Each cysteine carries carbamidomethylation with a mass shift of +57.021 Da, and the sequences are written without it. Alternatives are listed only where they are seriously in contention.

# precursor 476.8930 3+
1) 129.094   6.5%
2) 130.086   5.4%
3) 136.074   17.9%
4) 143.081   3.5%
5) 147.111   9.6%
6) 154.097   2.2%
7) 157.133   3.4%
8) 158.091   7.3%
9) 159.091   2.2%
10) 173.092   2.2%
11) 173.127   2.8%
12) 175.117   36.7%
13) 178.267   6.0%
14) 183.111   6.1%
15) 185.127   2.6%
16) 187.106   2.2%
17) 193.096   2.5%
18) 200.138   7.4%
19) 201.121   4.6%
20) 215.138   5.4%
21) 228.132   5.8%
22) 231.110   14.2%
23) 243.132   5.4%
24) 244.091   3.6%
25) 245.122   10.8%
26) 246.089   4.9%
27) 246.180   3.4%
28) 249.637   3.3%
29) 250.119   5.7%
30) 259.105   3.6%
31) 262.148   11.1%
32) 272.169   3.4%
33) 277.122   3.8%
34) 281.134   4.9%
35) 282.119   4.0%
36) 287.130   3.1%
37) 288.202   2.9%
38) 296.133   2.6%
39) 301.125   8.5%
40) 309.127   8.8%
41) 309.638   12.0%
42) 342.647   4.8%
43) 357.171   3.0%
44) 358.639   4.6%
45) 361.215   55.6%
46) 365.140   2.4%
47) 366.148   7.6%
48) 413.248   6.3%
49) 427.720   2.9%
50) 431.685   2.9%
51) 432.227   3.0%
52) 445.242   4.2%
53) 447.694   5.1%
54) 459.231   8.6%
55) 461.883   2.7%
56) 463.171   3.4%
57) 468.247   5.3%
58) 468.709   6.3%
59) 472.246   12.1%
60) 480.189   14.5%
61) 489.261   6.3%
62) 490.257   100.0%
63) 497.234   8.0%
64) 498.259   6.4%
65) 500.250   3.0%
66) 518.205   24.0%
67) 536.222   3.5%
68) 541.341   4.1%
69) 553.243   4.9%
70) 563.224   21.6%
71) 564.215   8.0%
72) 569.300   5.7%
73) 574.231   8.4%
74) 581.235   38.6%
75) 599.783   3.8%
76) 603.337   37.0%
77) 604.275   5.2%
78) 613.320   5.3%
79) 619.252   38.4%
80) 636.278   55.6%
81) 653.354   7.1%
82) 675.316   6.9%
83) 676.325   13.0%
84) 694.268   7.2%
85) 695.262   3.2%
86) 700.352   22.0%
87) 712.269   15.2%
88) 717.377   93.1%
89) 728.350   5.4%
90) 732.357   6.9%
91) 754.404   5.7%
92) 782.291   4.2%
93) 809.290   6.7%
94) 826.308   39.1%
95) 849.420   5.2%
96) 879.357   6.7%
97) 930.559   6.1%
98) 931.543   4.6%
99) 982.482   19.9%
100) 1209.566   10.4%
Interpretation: GGGHGNTMNIEVSR (99%)
Mods: none
Calculated monoisotopic mass: 1427.6576 Da
Mass error: -0.3 ppm
Explained intensity: 58%
Measured neutral mass: 1427.657 Da
Cleavage: one end was not made by the enzyme
Ion assignments: 158.09: y1-NH3, 175.12: y1, 187.11: internal VS, 200.14: internal NI-CO, 215.14: internal IE-CO, 228.13: internal NI, 243.13: internal IE, 245.12: y2-NH3, 246.09: internal MN, 262.15: y2, 281.13: a4, 282.12: b7-H2O²⁺, 309.13: b4, 357.17: internal NIE, 361.22: y3, 366.15: b5, 472.25: y4-H2O, 480.19: b6, 490.26: y4, 553.24: a7, 563.22: b7-H2O, 564.22: b7-NH3, 581.24: b7, 603.34: y5, 619.25: b13-NH3²⁺, 694.27: b8-H2O, 700.35: y6-NH3, 712.27: b8, 717.38: y6, 809.29: b9-NH3, 826.31: b9

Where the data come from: The sample: organism: Cuerna striata; material: spermatostyles (pooled from several males); extract: SDS-PAGE gel slice, in-gel tryptic digest; fraction: gel slice 3. Proteins were proteolysed with trypsin. Instrument | Orbitrap Fusion Lumos.